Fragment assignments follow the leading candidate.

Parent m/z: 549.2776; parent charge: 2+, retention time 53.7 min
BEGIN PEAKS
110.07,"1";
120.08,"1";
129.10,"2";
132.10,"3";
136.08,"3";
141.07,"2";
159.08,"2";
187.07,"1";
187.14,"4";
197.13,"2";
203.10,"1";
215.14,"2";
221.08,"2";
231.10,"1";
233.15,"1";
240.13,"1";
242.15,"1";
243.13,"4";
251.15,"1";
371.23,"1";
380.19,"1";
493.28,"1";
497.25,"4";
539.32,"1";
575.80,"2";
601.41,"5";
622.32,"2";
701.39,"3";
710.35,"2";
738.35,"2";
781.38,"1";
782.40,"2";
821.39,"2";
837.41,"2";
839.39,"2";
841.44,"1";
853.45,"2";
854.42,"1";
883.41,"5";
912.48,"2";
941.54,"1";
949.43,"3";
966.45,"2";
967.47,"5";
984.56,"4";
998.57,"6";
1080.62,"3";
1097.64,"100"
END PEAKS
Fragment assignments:
132.10  y1 +L
243.13  b2 +LE
380.19  b3 +H
622.32  b5 +LE
837.41  b7 +SQ
966.45  b8 +E
949.43  b8-NH3
215.14  a2
110.07  Imm-H
Assignment: LEHLESQEL, fairly confident, 90%
PTMs: none | Elemental formula: C47H76N12O18 | Calculated mass: 1096.5401 Da | Precursor error: +0.5 ppm | Share of listed intensity explained: 9% | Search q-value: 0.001 | Taxon: Homo sapiens | Order not fixed by the main ion series: L1-E2, L4-E5, S6-Q7

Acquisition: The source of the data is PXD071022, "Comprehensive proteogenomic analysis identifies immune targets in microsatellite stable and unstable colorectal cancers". Species of origin: Homo sapiens. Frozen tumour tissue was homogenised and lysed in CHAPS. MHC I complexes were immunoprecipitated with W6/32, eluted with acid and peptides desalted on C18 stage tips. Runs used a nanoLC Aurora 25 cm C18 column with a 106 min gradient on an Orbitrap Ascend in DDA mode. Conditions of this sample: material: primary tumor tissue (colon); clinical group: colorectal adenocarcinoma; extract: HLA class I peptides (W6/32 immunoprecipitation). Take into account that no protease digestion was applied to these peptides. Acquisition instrument: Orbitrap Ascend.